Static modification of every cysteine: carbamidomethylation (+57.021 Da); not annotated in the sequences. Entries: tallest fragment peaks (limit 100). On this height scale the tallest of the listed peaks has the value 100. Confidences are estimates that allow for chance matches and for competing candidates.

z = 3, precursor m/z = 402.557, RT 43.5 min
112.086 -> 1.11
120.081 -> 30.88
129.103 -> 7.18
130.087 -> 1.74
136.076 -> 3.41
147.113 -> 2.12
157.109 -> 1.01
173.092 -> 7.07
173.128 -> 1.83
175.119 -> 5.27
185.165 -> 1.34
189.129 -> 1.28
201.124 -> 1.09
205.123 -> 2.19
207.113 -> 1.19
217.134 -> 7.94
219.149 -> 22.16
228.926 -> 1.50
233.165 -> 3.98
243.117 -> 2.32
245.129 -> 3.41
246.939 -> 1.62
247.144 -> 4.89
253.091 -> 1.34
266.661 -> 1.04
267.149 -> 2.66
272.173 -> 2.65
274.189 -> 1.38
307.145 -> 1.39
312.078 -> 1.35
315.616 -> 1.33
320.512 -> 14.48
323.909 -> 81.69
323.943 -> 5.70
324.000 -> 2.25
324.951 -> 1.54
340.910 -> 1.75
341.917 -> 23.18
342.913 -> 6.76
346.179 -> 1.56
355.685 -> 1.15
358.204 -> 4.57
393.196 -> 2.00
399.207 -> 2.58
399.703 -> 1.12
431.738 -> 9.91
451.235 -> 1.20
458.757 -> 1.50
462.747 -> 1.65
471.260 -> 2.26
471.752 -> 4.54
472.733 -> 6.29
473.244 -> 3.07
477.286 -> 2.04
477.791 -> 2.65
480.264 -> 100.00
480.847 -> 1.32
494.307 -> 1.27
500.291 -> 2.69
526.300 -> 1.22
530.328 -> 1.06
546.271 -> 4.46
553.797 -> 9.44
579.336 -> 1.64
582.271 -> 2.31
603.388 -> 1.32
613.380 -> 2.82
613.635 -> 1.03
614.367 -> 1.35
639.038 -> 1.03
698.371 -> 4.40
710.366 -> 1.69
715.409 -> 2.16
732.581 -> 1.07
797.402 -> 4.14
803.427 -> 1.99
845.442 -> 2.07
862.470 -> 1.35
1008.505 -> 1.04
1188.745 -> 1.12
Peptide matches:
1) VFPFTWRPR - almost certain, 99%
Modified residues: none
Monoisotopic mass: 1204.6505 Da
Intensity explained: 50%
Bond coverage: 6 of 8
What each peak is:
m/z 112.09: Imm-R-NH3
m/z 120.08: Imm-F
m/z 157.11: y1-H2O
m/z 175.12: y1
m/z 217.13: FP-CO internal
m/z 219.15: a2
m/z 245.13: FP internal
m/z 247.14: b2
m/z 272.17: y2
m/z 320.51: y7 3+
m/z 346.18: PFT internal
m/z 358.20: y5 2+
m/z 431.74: y6 2+
m/z 471.26: y7-H2O 2+
m/z 471.75: y7-NH3 2+
m/z 480.26: y7 2+
m/z 553.80: y8 2+
m/z 698.37: y5-NH3
m/z 845.44: y6-NH3
m/z 862.47: y6

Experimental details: Dissociation method: HCD. Material: synthetic peptides.